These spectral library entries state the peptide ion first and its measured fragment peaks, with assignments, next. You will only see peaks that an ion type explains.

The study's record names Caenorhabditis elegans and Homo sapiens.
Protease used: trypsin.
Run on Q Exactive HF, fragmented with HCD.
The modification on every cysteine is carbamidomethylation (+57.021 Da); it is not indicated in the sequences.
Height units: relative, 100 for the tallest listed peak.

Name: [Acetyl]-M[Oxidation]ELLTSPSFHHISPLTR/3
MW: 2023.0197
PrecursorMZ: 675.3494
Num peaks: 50
157.097 3 int SP-CO
162.058 7 a1
167.081 3 int SP-H2O
171.076 3 int TS-H2O
173.128 8 int IS-CO
175.119 16 y1
183.113 7 int IS-H2O
185.092 4 int SP
187.143 5 int LT-CO
189.087 3 int TS
190.053 100 b1
197.129 11 int LT-H2O
199.180 5 int LL-CO
201.124 17 int IS
207.112 2 int SF-CO
215.139 21 int LT
227.176 5 int LL
235.108 3 int SF
243.134 13 int EL
255.097 20 b2-CH4SO
275.125 3 int HH
286.139 6 int TSP
319.096 62 b2
368.180 4 b3-CH4SO
404.186 9 a3
412.243 8 y7 2+
432.179 24 b3
469.218 5 int PSFH
480.772 10 y8 2+
486.306 11 y4
554.306 5 y9 2+
573.336 28 y5
597.819 5 y10 2+
606.275 4 int PSFHH
637.340 4 y11-H2O 2+
646.350 40 y11 2+
680.855 5 y12-H2O 2+
686.421 26 y6
689.866 25 y12 2+
719.365 6 int PSFHHI
731.379 5 y13-H2O 2+
740.389 29 y13 2+
796.930 20 y14 2+
823.480 39 y7
908.984 3 y16-H2O 2+
917.993 3 y16 2+
960.540 18 y8
1107.603 5 y9
1194.627 5 y10
1291.690 12 y11
Posterior probability: 0.99

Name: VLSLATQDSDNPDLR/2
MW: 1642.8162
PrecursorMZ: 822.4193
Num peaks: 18
175.119 63 y1
185.166 45 a2
213.160 38 b2
272.161 16 int SLA
282.182 42 b3-H2O
288.203 100 y2
300.192 31 b3
416.177 16 int ATQD
500.284 15 y4
607.276 11 y11-H2O 2+
614.331 31 y5
816.385 27 y7
931.411 36 y8
1042.435 10 y9-NH3
1059.468 18 y9
1160.508 46 y10
1231.556 31 y11
1431.669 20 y13
Posterior probability: 0.99

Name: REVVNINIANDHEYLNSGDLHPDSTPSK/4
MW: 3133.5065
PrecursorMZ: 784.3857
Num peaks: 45
223.155 7 int LH-CO
228.134 6 int NI
234.147 9 y2
251.151 18 int LH
267.108 7 int HE
300.118 10 int PDS
313.187 7 y3-H2O
331.197 45 y3
385.216 6 b3
413.231 7 b7 2+
434.711 18 y8 2+
484.291 8 b4
491.258 10 y9 2+
519.278 14 y5
598.333 22 b5
634.303 6 y6
688.359 12 b12 2+
709.325 6 y19 3+
711.424 12 b6
731.357 100 y7
752.879 31 b13 2+
780.130 12 parent-NH3 4+
780.381 16 parent-NH3 4+ M+1
802.062 11 b21 3+
825.466 29 b7
825.903 15 b14-NH3 2+
834.412 28 b14 2+
868.419 10 y8
872.760 9 b23 3+
882.454 12 b15-NH3 2+
890.953 19 b15 2+
935.443 7 b25 3+
938.553 12 b8
947.979 12 b16 2+
948.943 8 y17 2+
991.494 8 b17 2+
1009.585 10 b9
1054.474 18 y19-H2O 2+
1063.474 6 y19 2+
1068.494 6 b19-H2O 2+
1069.001 19 b19-NH3 2+
1077.515 62 b19 2+
1134.061 25 b20 2+
1202.593 8 b21 2+
1238.651 20 b11
Posterior probability: 0.99

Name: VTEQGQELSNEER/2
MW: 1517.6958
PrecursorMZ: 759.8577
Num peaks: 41
158.093 10 y1-NH3
173.129 44 a2
175.119 51 y1
183.113 56 b2-H2O
186.088 14 int QG
201.124 38 b2
203.103 14 int TE-CO
213.087 12 int TE-H2O
215.138 7 int EL-CO
231.098 25 int TE
240.098 40 int EQ-H2O
243.134 4 int EL
258.109 32 int EQ
297.119 23 int EQG-H2O
304.162 34 y2
312.156 35 b3-H2O
314.145 14 int QGQ
315.130 13 int EQG
330.165 5 b3
341.147 5 int TEQ-H2O
359.156 12 int TEQ
416.180 8 y3-NH3
433.203 18 y3
458.224 10 b4
515.244 7 b5
547.247 15 y4
586.275 11 y10-H2O 2+
634.281 74 y5
730.336 6 y6-NH3
747.363 50 y6
858.398 7 y7-H2O
859.382 5 y7-NH3
876.408 45 y7
1004.461 21 y8
1044.461 12 y9-NH3
1061.487 100 y9
1171.546 4 y10-H2O
1172.518 19 y10-NH3
1189.543 26 y10
1300.583 6 y11-H2O
1318.596 20 y11
Posterior probability: 0.99